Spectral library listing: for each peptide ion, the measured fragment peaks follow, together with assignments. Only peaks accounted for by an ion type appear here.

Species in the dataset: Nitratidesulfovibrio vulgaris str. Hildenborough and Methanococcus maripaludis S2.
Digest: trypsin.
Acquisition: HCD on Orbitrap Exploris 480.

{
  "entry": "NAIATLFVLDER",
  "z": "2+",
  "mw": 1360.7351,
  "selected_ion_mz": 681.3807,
  "productMz": [102.055, 120.081, 157.134, 158.093, 175.120, 185.129, 186.088, 187.145, 215.139, 271.178, 281.161, 282.146, 299.173, 304.163, 370.211, 419.191, 453.249, 471.258, 532.272, 631.347, 778.414, 891.498, 992.547, 1045.577, 1046.571, 1063.584, 1176.668],
  "i": [6.1, 16.6, 5.9, 42.3, 14.1, 6.4, 64.9, 4.6, 4.8, 4.6, 5.2, 9.0, 61.0, 43.3, 8.5, 9.0, 8.0, 4.8, 11.0, 21.6, 57.6, 31.4, 50.3, 7.9, 7.9, 100.0, 21.3],
  "label": ["immonium E", "immonium F", "internal-AI-28", "a2", "y1", "internal-AI", "b2", "internal-TL-28", "internal-TL", "a3", "b3-18", "b3-17", "b3", "y2", "b4", "y3", "b5-18", "b5", "y4", "y5", "y6", "y7", "y8", "y9-18", "y9-18 isotope", "y9", "y10"]
}
Posterior probability: 99%

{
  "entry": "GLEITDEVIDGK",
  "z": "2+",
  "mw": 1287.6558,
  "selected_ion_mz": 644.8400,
  "productMz": [102.055, 129.103, 130.087, 143.118, 147.113, 171.113, 185.165, 186.125, 197.129, 204.135, 213.160, 215.140, 217.083, 243.134, 245.078, 272.161, 300.156, 319.162, 344.146, 346.125, 385.247, 413.242, 432.247, 438.721, 445.194, 459.212, 514.293, 531.315, 635.826, 642.345, 660.357, 775.384, 858.429, 876.433, 989.517, 1118.559],
  "i": [12.9, 13.0, 2.2, 78.6, 4.6, 68.6, 6.1, 4.7, 7.8, 17.3, 2.3, 18.2, 4.5, 7.0, 4.2, 3.0, 54.5, 31.2, 3.2, 11.7, 3.3, 3.5, 30.4, 4.0, 15.1, 5.6, 2.6, 14.0, 5.2, 3.4, 15.8, 34.4, 5.6, 100.0, 47.2, 26.3],
  "label": ["immonium E", "y1-18", "y1-17", "a2", "y1", "b2", "internal-VI-28", "y2-18", "internal-IT-18", "y2", "internal-VI", "internal-IT", "internal-TD", "internal-LE", "internal-DE", "a3", "b3", "y3", "internal-DEV", "internal-TDE", "a4", "b4", "y4", "y8^2", "internal-TDEV", "internal-EITD", "b5", "y5", "prec-18^2", "y6-18", "y6", "y7", "y8-18", "y8", "y9", "y10"]
}
Posterior probability: 99%

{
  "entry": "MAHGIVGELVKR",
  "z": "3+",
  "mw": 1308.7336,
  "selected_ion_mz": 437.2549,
  "productMz": [102.056, 104.053, 110.072, 175.091, 175.119, 195.090, 209.105, 258.188, 303.216, 308.174, 313.705, 340.147, 351.221, 369.894, 393.573, 397.168, 400.756, 402.285, 431.250, 482.258, 485.808, 510.252, 515.369, 554.337, 589.857, 644.415, 666.339, 701.435, 795.382, 800.500, 970.612],
  "i": [18.5, 17.8, 77.4, 15.7, 36.0, 11.3, 9.7, 22.4, 29.4, 9.9, 8.8, 15.4, 20.9, 100.0, 18.5, 13.5, 17.7, 55.1, 9.1, 10.8, 28.8, 25.1, 37.3, 32.7, 9.2, 10.5, 11.9, 55.2, 19.5, 26.0, 15.8],
  "label": ["immonium E", "immonium M", "immonium H", "a2", "y1", "internal-HG", "internal-AH", "y4^2", "y2", "internal-HGI", "y5-18^2", "b3", "y6^2", "y10^3", "y11^3", "b4", "y7^2", "y3", "prec-18^3", "a5", "y9^2", "b5", "y4", "y10^2", "y11^2", "y5", "b7", "y6", "b8", "y7", "y9"]
}
Posterior probability: 99%

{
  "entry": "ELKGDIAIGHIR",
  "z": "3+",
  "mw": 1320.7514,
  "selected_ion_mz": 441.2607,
  "productMz": [102.056, 110.072, 157.135, 175.120, 185.129, 186.125, 195.088, 213.136, 215.140, 241.646, 271.177, 286.141, 288.204, 298.189, 301.153, 308.173, 333.707, 357.178, 360.550, 360.886, 410.240, 414.237, 425.264, 435.256, 465.259, 476.274, 482.285, 525.270, 540.322, 543.281, 578.347, 595.371, 638.355, 656.364, 666.408, 709.391, 727.401],
  "i": [2.9, 4.8, 4.1, 16.3, 2.0, 3.5, 4.8, 9.5, 15.4, 10.7, 2.1, 3.4, 8.5, 12.6, 3.3, 3.6, 4.0, 4.8, 1.7, 1.8, 2.6, 5.1, 12.5, 11.8, 3.8, 4.0, 100.0, 14.7, 11.2, 7.4, 1.7, 38.3, 13.9, 7.1, 17.6, 12.5, 8.0],
  "label": ["a1", "immonium H", "internal-IA-28", "y1", "internal-IA", "internal-KG", "internal-GH", "y3^2", "a2", "y4^2", "y2-17", "internal-GDI", "y2", "y5^2", "internal-KGD", "internal-IGH", "y6^2", "internal-GDIA", "y10^3", "y10^3 isotope", "b4-18", "internal-LKGD", "y3", "prec-18^3", "y4-17", "y9^2", "y4", "b5-18", "y10^2", "b5", "y5-17", "y5", "b6-18", "b6", "y6", "b7-18", "b7"]
}
Posterior probability: 99%

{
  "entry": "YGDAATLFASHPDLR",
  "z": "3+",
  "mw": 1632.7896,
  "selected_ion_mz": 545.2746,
  "productMz": [110.072, 120.081, 136.076, 175.121, 187.073, 187.144, 193.098, 215.141, 221.093, 244.096, 288.204, 336.120, 398.213, 471.745, 500.285, 528.289, 578.812, 614.333, 637.345, 707.369, 724.378, 735.873, 795.415, 942.484, 1055.570, 1156.624],
  "i": [4.9, 7.8, 100.0, 5.1, 3.4, 5.9, 8.8, 4.2, 13.8, 7.1, 41.3, 21.5, 3.5, 14.9, 25.3, 9.2, 9.7, 9.3, 12.9, 3.6, 22.0, 6.4, 31.6, 38.5, 13.0, 8.5],
  "label": ["immonium H", "immonium F", "immonium Y", "y1", "internal-DA", "internal-TL-28", "a2", "internal-TL", "b2", "internal-GDA", "y2", "b3", "y7^2", "y8^2", "y4", "y9^2", "y10^2", "y11^2", "y5", "y13^2", "y6", "y14^2", "y7", "y8", "y9", "y10"]
}
Posterior probability: 99%